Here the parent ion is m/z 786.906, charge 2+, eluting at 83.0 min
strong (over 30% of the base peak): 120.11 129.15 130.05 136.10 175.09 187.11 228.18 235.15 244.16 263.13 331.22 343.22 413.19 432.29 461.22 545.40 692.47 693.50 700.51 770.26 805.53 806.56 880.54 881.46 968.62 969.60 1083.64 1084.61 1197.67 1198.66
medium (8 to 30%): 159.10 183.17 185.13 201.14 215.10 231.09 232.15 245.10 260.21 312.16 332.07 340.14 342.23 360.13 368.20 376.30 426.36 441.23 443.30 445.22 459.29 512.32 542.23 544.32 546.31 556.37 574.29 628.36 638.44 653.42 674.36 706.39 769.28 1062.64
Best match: DFLNDYLFLTVGR
Certainty: 0.99
Also possible: n/a
Formula: C74H109N17O21
Calculated mass: 1571.7984 Da
Share of listed intensity explained: 48%
Species: Exaiptasia diaphana
Order taken from the database: D1-F2
Identified fragments: 175.09 -> y1 +R, 232.15 -> y2 +G, 331.22 -> y3 +V, 432.29 -> y4 +T, 545.40 -> y5 +L, 692.47 -> y6 +F, 805.53 -> y7 +L, 968.62 -> y8 +Y, 1083.64 -> y9 +D, 1197.67 -> y10 +N, 263.13 -> b2 +DF, 376.30 -> b3 +L, 215.10 -> y2-NH3, 674.36 -> y6-H2O, 235.15 -> a2, 120.11 -> imm(F), 136.10 -> imm(Y), 806.56 -> y7+i, 969.60 -> y8+i, 1084.61 -> y9+i, 1198.66 -> y10+i

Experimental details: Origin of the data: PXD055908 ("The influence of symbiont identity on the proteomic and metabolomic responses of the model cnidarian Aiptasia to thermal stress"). Biological source: Exaiptasia diaphana. Conditions of this sample: material: host tissue fraction (symbionts removed). Digestion enzyme: trypsin. Acquisition details: instrument Orbitrap Fusion Lumos, fragmentation HCD. Fragment m/z values are accurate only to about 0.5.